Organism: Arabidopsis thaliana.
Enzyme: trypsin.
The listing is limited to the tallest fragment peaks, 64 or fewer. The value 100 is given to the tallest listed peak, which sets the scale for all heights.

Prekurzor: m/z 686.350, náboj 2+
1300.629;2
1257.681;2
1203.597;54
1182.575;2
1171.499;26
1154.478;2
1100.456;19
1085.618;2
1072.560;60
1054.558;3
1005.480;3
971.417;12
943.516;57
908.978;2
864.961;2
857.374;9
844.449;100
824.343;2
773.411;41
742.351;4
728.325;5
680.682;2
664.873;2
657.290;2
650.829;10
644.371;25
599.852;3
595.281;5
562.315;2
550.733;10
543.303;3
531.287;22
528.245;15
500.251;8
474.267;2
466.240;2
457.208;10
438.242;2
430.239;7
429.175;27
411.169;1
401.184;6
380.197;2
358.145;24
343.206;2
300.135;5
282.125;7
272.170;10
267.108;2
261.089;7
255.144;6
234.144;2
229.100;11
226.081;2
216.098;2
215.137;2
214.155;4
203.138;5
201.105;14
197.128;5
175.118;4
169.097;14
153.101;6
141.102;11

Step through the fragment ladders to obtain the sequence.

Neutral mass 1370.685 Da (precursor m/z 686.350, 2+).

Series: y; read from: C-terminus; start: water plus a proton (19.018):
y1 175.118: +156.100 = R
y2 272.170: +97.052 = P
y3 343.206: +71.036 = A
y4 430.239: +87.033 = S
y5 531.287: +101.048 = T
y6 644.371: +113.084 = L/I
y7 773.411: +129.040 = E
y8 844.449: +71.038 = A
y9 943.516: +99.067 = V
y10 1072.560: +129.044 = E
y11 1203.597: +131.037 = M
Final y -> MH+: 168.10 = tentatively A + P, order unknown

Series: b; read from: N-terminus; start: a proton (1.007):
b2 169.097: +168.090 = tentatively A + P, order unknown
b3 300.135: +131.038 = M
b4 429.175: +129.040 = E
b5 528.245: +99.070 = V
b7 728.325: +200.080 = tentatively A + E, or C + P, order unknown

These singly charged ions give only part of the sequence: [gap 168.090]MEVAELTSAPR. Any L could be I.

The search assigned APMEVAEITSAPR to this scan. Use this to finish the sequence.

AP accounts for the 168.090 gap (calc. 168.090).
Its calculated mass is 1370.686 Da, and the precursor gives 1370.685.

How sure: high
Annotation: 141.102: a2; 169.097: b2; 175.118: y1; 197.128: internal-IT-H2O; 201.105: internal-PM-CO; 215.137: internal-IT; 229.100: internal-PM; 255.144: y2-NH3; 261.089: internal-ME; 272.170: y2; 282.125: b3-H2O; 300.135: b3; 343.206: y3; 358.145: internal-PME; 401.184: a4; 411.169: b4-H2O; 429.175: b4; 430.239: y4; 457.208: internal-PMEV; 500.251: a5; 528.245: b5; 531.287: y5; 644.371: y6; 650.829: y12++; 657.290: internal-PMEVAE; 728.325: b7; 773.411: y7; 844.449: y8; 943.516: y9; 1072.560: y10; 1203.597: y11